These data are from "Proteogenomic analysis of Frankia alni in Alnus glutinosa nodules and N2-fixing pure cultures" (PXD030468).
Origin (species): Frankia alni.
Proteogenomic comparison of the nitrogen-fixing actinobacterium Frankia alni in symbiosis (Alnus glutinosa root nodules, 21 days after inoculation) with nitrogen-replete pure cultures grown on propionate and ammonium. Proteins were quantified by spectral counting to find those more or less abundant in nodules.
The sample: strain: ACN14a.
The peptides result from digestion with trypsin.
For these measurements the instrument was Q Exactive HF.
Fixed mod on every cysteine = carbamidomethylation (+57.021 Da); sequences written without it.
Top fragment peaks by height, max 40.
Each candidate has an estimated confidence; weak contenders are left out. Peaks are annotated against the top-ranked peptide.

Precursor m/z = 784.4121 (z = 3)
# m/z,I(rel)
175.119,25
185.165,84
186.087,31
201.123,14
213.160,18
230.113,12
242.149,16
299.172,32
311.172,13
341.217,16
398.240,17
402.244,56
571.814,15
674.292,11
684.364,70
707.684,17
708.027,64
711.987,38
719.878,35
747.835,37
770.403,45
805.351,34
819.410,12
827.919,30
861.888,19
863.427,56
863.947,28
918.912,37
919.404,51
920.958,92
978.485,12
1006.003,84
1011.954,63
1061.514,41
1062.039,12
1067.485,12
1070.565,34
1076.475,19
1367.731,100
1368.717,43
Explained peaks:
* 175.119 = y1+
* 185.165 = a2+
* 186.087 = int. QG
* 213.160 = b2+
* 230.113 = int. AGT
* 242.149 = int. IQ
* 299.172 = int. IQG
* 341.217 = b3+
* 398.240 = b4+
* 402.244 = y4+
* 684.364 = y14++
* 719.878 = y15++
* 770.403 = y16++
* 819.410 = y17-NH3++
* 827.919 = y17++
* 863.427 = y18++
* 920.958 = y19++
* 1006.003 = y21++
* 1061.514 = y22-NH3++
* 1367.731 = y14+
Assignment: VIQGIDADTAPEAGTKPLGDVGAR
Chance of being right: 90%
Molecular formula: C100H167N29O36
Intensity explained: 60%
Backbone bonds with an ion: 11 of 23
Taxon: Frankia alni
Neutral mass: 2350.214 Da